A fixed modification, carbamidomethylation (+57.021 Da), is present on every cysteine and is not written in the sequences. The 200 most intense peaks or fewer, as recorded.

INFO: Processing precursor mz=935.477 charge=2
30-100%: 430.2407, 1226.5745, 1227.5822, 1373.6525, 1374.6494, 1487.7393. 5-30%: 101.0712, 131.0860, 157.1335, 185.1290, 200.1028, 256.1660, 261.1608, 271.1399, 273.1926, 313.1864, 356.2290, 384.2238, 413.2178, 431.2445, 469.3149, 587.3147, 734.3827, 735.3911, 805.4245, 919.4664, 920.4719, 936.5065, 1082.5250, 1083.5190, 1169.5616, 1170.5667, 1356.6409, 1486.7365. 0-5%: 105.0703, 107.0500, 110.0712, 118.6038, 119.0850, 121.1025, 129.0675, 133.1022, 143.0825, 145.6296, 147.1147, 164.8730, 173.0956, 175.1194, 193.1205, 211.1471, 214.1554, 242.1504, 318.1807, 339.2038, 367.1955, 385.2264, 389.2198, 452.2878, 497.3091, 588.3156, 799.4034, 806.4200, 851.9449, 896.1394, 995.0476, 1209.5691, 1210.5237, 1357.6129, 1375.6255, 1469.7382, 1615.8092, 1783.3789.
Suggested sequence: LAAQIFGSYNAFE[Methyl]PASR[Methyl] [85%]
Modifications: methylation on E13 and methylation on R17
Formula: C86H128N22O25
Theoretical neutral mass: 1868.9421 Da
Protein: Cytochrome b-c1 complex subunit 1, mitochondrial (COR1, P07256)
Organism: Saccharomyces cerevisiae
Neutral mass: 1868.939 Da
What each peak is: {"587.3147": "y(5)", "734.3827": "y(6) +F", "805.4245": "y(7) +A", "919.4664": "y(8) +N", "1082.5250": "y(9) +Y", "1169.5616": "y(10) +S", "1226.5745": "y(11) +G", "1373.6525": "y(12) +F", "1486.7365": "y(13) +I", "185.1290": "b(2) +LA", "256.1660": "b(3) +A", "384.2238": "b(4) +Q", "497.3091": "b(5) +I", "367.1955": "b(4)-17", "157.1335": "a(2)", "356.2290": "a(4)", "469.3149": "a(5)", "271.1399": "int(AAQ)", "313.1864": "int(AQI)", "318.1807": "int(IFG)", "389.2198": "int(QIF)", "101.0712": "imm(Q)", "385.2264": "b(4) M+1", "588.3156": "y(5) M+1", "920.4719": "y(8) M+1", "1083.5190": "y(9) M+1", "1170.5667": "y(10) M+1", "1227.5822": "y(11) M+1"}

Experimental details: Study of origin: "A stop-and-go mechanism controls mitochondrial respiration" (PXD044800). Species of origin: Saccharomyces cerevisiae. Sample details: material: mitochondria. Enzymatic digestion was performed using trypsin. Instrument for these spectra: Orbitrap Exploris 480.